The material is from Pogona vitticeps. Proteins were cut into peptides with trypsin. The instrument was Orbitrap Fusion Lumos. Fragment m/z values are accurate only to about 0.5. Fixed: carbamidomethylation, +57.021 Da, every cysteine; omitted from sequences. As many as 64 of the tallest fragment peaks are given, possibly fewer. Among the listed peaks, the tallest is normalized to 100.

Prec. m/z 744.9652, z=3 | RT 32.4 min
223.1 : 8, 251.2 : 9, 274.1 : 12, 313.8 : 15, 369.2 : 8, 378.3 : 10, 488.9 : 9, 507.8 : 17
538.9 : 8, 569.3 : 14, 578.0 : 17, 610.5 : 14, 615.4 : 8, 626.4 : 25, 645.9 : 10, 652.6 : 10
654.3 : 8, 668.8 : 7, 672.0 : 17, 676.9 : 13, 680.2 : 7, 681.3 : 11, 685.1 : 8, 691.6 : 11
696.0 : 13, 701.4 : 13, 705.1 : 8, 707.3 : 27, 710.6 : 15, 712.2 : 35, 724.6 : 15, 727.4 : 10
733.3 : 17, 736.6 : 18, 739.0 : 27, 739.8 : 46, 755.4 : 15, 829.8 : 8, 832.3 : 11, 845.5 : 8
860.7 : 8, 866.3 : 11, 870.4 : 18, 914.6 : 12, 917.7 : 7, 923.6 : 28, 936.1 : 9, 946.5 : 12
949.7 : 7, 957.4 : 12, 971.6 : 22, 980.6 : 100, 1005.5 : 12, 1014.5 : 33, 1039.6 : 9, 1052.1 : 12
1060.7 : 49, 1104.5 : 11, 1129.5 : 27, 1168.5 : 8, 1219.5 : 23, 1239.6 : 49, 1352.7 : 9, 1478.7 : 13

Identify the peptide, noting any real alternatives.
LCNGERDCVDGSDEGPHCR (near certain)

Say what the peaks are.
b2 at 274.1, y5++ at 313.8, y6++ at 378.3, y9++ at 507.8, y4 at 569.3, b10++ at 610.5, y5 at 626.4, y17+++ at 654.3, y18+++ at 707.3, b13++ at 739.8, y6 at 755.4, b7 at 845.5, y7 at 870.4, y16-H2O++ at 914.6, y16++ at 923.6, b17++ at 949.7, y8 at 957.4, y17-H2O++ at 971.6, y17++ at 980.6, b8 at 1005.5, y9 at 1014.5, y18++ at 1060.7, b9 at 1104.5, y10 at 1129.5, b10 at 1219.5, b13 at 1478.7

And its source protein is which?
Prolow-density lipoprotein receptor-related protein 1 isoform X1 (LRP1, A0A6J0SDP0), residues 172 to 190.

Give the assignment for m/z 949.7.
That's b17++ at m/z 949.7, in other words the first 17 residues (LCNGERDCVDGSDEGPH), charge 2+.

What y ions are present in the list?
y4, y5, y6, y7, y8, y9, y10, y16, y17 and y18.

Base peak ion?
m/z 980.6 is assigned as y17++, that is, the last 17 residues (NGERDCVDGSDEGPHCR), charge 2+.